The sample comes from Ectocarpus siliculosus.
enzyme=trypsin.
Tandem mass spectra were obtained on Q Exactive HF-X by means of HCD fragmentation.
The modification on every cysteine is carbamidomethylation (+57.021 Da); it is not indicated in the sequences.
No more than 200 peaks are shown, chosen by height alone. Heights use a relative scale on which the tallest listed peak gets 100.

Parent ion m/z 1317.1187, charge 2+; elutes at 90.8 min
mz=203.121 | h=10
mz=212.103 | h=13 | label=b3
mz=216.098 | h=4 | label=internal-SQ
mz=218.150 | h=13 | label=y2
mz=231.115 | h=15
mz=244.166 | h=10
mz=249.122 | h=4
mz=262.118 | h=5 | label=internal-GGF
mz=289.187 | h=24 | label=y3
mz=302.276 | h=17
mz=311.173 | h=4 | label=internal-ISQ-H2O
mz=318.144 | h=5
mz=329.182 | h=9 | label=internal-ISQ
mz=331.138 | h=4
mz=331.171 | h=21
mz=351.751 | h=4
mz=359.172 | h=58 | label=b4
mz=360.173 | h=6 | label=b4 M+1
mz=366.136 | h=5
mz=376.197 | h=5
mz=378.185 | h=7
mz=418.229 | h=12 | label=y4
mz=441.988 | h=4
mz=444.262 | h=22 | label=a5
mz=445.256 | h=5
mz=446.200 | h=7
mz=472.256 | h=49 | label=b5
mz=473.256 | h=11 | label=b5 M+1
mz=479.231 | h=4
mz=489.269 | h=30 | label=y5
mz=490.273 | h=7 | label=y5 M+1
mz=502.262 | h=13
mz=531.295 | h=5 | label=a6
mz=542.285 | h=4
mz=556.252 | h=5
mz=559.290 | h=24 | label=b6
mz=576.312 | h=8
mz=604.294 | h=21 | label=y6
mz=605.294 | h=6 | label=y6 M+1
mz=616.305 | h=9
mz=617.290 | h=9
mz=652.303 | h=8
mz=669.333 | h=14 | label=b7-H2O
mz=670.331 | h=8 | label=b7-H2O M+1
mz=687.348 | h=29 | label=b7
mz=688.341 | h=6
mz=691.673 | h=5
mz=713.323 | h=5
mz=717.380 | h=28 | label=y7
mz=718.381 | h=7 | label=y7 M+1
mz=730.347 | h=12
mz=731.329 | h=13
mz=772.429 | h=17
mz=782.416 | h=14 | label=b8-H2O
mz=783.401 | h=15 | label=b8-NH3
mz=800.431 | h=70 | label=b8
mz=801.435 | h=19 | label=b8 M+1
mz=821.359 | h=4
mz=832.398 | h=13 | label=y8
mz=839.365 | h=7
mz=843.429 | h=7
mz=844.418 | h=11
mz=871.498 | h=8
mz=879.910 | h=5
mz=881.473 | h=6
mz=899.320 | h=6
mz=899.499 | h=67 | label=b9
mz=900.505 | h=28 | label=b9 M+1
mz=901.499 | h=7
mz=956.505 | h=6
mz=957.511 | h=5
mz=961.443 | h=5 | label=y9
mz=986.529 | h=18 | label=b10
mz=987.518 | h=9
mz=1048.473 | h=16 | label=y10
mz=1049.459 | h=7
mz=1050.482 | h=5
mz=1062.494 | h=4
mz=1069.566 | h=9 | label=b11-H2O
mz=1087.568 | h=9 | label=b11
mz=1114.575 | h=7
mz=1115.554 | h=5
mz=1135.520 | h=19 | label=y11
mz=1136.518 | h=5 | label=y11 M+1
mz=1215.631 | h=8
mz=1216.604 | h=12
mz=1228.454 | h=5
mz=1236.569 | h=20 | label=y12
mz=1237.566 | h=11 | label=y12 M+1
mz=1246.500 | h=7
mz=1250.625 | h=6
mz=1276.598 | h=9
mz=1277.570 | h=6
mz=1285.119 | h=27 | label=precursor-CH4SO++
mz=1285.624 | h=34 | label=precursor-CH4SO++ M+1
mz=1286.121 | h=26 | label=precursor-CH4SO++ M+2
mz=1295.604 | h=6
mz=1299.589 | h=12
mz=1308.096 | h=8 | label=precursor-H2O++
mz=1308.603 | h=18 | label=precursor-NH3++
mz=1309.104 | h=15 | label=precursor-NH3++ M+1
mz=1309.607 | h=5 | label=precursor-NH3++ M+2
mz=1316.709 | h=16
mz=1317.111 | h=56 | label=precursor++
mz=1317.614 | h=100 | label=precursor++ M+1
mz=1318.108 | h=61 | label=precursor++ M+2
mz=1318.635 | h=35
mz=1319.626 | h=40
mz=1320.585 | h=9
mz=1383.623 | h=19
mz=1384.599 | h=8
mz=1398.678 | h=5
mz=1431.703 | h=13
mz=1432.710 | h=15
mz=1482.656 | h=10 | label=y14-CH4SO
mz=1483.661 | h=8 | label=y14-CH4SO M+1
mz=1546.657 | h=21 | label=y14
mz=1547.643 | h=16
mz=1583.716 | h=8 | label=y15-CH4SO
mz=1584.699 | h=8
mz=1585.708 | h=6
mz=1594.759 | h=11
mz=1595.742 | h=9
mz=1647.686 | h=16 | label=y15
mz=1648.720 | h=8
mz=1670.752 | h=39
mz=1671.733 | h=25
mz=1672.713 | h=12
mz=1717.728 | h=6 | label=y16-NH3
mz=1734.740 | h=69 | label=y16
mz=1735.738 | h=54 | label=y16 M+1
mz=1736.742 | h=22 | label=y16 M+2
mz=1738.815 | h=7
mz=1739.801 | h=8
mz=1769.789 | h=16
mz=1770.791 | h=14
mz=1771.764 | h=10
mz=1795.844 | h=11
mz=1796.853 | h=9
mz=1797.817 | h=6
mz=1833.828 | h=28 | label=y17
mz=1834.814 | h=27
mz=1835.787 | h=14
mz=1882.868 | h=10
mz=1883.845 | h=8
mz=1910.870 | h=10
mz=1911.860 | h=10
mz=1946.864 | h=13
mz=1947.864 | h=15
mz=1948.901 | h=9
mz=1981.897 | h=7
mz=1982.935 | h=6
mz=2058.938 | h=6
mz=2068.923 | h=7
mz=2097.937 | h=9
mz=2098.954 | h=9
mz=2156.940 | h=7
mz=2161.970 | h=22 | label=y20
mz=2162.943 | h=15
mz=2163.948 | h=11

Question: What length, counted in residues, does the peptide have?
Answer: It contains 25 residues.

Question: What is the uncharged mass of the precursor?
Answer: 2632.223 Da, found by subtracting 1.00728 from the m/z and multiplying the difference by 2.

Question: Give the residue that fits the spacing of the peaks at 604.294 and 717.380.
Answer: The spacing comes out at 113.086. That corresponds to leucine or isoleucine (L/I), residue mass 113.084.

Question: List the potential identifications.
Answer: PGGFISQLVSTYM[Oxidation]TSSEDLDAEAAK
Confidence: 0.99
Alternatives: nothing close

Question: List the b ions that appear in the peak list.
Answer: b3, b4, b5, b6, b7, b8, b9, b10 and b11.

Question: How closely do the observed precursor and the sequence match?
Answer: Against the calculated m/z of 1317.1180, the error is +0.5 ppm.

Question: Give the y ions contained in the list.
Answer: y2, y3, y4, y5, y6, y7, y8, y9, y10, y11, y12, y14, y15, y16, y17 and y20.

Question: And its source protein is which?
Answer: Uncharacterized protein (Esi_0220_0016, D8LIM4), residues 2 to 26.